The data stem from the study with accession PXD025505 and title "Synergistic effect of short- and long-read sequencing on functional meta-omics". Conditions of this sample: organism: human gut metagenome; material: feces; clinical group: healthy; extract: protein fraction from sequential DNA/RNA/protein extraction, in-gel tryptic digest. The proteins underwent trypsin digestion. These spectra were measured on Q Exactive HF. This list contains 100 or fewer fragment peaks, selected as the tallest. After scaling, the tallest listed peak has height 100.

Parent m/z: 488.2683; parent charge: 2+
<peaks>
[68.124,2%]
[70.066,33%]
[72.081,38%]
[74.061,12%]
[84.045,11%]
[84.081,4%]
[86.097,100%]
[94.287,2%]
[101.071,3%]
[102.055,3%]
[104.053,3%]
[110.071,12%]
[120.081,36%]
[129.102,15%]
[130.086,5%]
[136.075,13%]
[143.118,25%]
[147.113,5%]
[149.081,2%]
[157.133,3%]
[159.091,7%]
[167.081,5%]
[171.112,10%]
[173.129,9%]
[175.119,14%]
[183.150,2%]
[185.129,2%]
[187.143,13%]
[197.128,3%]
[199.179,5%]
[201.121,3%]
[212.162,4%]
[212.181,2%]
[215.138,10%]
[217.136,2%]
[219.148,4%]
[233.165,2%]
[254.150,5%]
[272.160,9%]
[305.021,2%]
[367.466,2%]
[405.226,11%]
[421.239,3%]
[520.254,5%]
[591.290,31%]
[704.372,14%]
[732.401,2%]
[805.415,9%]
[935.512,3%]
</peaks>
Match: GLTLADMVR, 95%
Mods: none | Formula: C41H74N12O13S | Calculated mass: 974.5219 Da | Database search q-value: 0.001 | Observed mass: 974.522 Da
Assignments:
72.081 immonium V
74.061 immonium T
86.097 immonium L/I
104.053 immonium M
143.118 a2
157.133 int(LA-CO)
171.112 b2
175.119 y1
185.129 int(LA)
187.143 int(LT-CO)
197.128 int(LT-H2O)
215.138 int(LT)
254.150 b3-H2O
272.160 b3
405.226 y3
520.254 y4
591.290 y5
704.372 y6
805.415 y7